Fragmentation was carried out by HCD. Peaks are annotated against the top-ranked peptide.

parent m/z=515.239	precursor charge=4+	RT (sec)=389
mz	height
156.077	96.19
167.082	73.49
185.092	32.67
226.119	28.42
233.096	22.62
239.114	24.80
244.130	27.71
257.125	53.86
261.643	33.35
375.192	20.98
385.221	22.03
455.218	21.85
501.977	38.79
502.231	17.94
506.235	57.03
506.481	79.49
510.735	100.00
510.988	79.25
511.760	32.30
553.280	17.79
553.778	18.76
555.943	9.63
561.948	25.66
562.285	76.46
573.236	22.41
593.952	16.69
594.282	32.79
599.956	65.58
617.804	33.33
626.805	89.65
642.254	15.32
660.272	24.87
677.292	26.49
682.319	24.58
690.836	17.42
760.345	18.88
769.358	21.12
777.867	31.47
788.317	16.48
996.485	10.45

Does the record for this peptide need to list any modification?
No, none to report.

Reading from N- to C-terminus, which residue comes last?
Histidine, H.

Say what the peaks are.
y1 (156.077), a2 (233.096), y2-18 (239.114), int. DK (244.130), y2 (257.125), y4(2+) (261.643), y9(3+) (375.192), y3 (385.221), precursor-18(4+) (510.735), precursor-18(4+) M+1 (510.988), y8(2+) (511.760), y9-18(2+) (553.280), y9-18(2+) M+1 (553.778), y9(2+) (562.285), b5-18 (573.236), y15(3+) (599.956), y10-18(2+) (617.804), y10(2+) (626.805), b6-18 (660.272), y11-17(2+) (682.319), y11(2+) (690.836), y13-17(2+) (769.358), y13(2+) (777.867)

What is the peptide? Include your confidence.
EMDKSSQETQRSEHKTH
Confidence in the match: confident
Close rivals: none close